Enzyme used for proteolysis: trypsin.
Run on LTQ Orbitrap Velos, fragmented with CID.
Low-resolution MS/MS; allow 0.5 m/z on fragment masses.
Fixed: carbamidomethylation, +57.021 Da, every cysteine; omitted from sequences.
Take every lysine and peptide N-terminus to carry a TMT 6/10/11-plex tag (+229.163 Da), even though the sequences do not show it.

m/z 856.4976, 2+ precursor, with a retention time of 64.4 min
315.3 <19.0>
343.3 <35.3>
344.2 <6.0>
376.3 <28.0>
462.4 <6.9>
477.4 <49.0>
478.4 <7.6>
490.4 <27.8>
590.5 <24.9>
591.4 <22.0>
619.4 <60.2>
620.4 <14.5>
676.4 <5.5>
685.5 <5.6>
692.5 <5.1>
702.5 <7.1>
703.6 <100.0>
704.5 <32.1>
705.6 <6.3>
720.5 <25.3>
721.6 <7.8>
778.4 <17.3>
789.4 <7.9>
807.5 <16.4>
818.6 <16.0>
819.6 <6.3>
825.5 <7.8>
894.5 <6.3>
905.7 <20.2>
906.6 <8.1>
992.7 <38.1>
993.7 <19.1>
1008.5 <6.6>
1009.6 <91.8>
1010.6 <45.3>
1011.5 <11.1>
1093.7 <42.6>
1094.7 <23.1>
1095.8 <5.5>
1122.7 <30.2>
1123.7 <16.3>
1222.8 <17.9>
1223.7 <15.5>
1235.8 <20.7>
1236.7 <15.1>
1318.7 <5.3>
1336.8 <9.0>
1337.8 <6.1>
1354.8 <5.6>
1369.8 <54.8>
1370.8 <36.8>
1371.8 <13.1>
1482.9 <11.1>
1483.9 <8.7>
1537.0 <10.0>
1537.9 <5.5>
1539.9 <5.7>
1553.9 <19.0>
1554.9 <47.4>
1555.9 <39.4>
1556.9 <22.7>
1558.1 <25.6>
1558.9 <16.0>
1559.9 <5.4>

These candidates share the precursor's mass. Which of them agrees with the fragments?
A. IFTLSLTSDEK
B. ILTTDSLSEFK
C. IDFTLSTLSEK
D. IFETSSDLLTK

Answer: D
Count of matched b and y ions: 11 for A, 5 for B, 8 for C and 21 for D.

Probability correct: 99%
Fragment annotation: 315.3 a1 | 343.3 b1 | 376.3 y1 | 462.4 a2 | 477.4 y2 | 478.4 y2 isotope | 490.4 b2 | 590.5 y3 | 619.4 b3 | 620.4 b3 isotope | 676.4 y10-H2O 2+ | 692.5 a4 | 702.5 b4-H2O | 703.6 y4 | 704.5 y4 isotope | 720.5 b4 | 721.6 b4 isotope | 789.4 b5-H2O | 807.5 b5 | 818.6 y5 | 819.6 y5 isotope | 894.5 b6 | 905.7 y6 | 906.6 y6 isotope | 992.7 y7 | 993.7 y7 isotope | 1009.6 b7 | 1010.6 b7 isotope | 1093.7 y8 | 1094.7 y8 isotope | 1122.7 b8 | 1123.7 b8 isotope | 1222.8 y9 | 1223.7 y9 isotope | 1235.8 b9 | 1236.7 b9 isotope | 1318.7 b10-H2O | 1336.8 b10 | 1337.8 b10 isotope | 1369.8 y10 | 1370.8 y10 isotope